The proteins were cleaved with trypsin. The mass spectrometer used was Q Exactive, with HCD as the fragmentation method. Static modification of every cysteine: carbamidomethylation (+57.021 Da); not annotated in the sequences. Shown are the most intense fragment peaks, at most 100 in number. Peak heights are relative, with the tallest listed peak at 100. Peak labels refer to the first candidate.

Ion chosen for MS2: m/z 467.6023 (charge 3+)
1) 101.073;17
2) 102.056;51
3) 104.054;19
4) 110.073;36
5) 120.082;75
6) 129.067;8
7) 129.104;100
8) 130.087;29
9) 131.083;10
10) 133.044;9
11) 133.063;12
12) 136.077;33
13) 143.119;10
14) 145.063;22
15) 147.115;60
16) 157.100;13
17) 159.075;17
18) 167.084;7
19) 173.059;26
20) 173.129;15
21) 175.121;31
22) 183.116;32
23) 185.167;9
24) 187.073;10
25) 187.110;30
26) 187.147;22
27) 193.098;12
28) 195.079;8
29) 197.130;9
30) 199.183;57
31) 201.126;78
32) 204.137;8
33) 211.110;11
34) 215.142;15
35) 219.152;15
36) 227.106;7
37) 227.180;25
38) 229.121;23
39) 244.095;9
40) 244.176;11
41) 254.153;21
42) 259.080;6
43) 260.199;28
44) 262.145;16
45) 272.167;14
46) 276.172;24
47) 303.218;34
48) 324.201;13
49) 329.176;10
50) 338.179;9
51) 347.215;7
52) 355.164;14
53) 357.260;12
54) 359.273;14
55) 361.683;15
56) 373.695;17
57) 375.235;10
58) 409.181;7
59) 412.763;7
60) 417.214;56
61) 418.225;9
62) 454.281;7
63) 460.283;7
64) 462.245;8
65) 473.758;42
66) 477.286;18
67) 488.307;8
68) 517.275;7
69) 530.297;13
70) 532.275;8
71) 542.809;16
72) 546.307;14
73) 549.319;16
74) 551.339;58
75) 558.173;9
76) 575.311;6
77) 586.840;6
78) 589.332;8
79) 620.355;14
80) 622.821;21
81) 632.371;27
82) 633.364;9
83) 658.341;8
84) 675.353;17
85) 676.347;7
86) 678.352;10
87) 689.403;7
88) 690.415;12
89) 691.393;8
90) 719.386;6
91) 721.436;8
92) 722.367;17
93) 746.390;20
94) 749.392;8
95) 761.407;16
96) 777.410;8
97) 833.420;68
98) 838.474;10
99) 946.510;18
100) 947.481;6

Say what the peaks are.
175.121 (y1); 303.218 (y2); 546.307 (y4); 675.353 (y5); 338.179 (y5++); 746.390 (y6); 373.695 (y6++); 833.420 (y7); 417.214 (y7++); 946.510 (y8); 473.758 (y8++); 530.297 (y9++); 586.840 (y10++); 229.121 (b2); 329.176 (y5-H2O++); 211.110 (b2-H2O); 324.201 (b3-H2O); 102.056 (a1); 201.126 (a2); 101.073 (immonium Q)

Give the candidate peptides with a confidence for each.
EVLLISAEQDKR, 0.99

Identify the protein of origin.
Vigilin (HDLBP, Q00341), residues 211 to 222.

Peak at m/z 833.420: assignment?
m/z 833.420 = y7; the last 7 residues (SAEQDKR), charge 1+.

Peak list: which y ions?
y1, y2, y4, y5, y6, y7, y8, y9 and y10.

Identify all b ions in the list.
b2.